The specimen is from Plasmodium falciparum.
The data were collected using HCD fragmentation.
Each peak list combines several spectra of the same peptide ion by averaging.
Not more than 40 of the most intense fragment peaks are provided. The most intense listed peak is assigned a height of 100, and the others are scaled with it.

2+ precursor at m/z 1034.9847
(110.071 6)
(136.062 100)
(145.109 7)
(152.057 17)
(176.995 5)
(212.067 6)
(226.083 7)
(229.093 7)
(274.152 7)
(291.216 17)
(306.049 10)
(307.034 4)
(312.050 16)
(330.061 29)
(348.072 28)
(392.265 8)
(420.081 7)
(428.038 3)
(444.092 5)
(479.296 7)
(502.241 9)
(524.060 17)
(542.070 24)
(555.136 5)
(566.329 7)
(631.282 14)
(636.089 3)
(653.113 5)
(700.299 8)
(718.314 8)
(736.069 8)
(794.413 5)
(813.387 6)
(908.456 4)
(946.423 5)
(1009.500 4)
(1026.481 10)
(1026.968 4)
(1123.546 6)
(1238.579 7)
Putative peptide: (+144.10)-ENNESIDNTNNNSSTK(+144.10) - firm
Modifications: an iTRAQ 4-plex tag on the N-terminus and an iTRAQ 4-plex tag on K16 | Elemental formula: C75[13C]6H133N25[15N]2O36 | Calculated monoisotopic mass: 2067.9549 Da | Intensity explained: 32% | Bonds covered: 13 of 15
Fragment ions:
y1: 291.216
b4: 631.282
prec-NH3^2+: 1026.481
b3: 502.241
b5-H2O: 700.299
y2: 392.265
b5: 718.314
y3: 479.296
y4: 566.329
tag ion: 145.109
b1: 274.152
y10: 1238.579
y9: 1123.546
b6-H2O: 813.387
y6: 794.413
b7: 946.423
y8: 1009.500
prec-NH3^2+ isotope: 1026.968
y7: 908.456